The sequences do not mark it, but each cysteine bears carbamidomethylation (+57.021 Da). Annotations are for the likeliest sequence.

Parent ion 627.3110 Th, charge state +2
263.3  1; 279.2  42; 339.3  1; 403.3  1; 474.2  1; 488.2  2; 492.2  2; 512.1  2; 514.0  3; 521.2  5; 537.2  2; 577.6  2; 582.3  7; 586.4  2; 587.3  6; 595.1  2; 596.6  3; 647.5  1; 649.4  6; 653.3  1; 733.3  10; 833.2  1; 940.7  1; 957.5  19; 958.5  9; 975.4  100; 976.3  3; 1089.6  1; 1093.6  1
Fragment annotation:
mz,ion
279.2,y2
521.2,y5
587.3,b6-H2O
649.4,y6
733.3,b7
957.5,b10-H2O
975.4,b10
976.3,b10 isotope
ID: VYGTALQNGAPY - high
Mods: none; Molecular formula: C57H84N14O18; Theoretical neutral mass: 1252.6088 Da; Precursor error: -1.1 ppm; Matched intensity: 80%; Backbone bonds with an ion: 3 of 11; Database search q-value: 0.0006; Protein match: 23S rRNA (guanosine(2553)-2'-O)-methyltransferase RlmP (rlmP, P94538); Location: 179-190; Protein's organism: Bacillus subtilis; Residues whose order the peaks leave open: V1-L6, N8-A10, P11-Y12

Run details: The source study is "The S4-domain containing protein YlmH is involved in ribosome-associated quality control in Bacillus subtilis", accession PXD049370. The origin of the sample is Bacillus subtilis subsp. subtilis str. 168. Sample details: strain: 168; material: cells; medium: LB; extract: anti-FLAG affinity pull-down, in-gel tryptic digest. Proteolytic enzyme: trypsin. The instrument in this experiment was Q Exactive Plus. Fragment masses are of low resolution, good to about 0.5 m/z.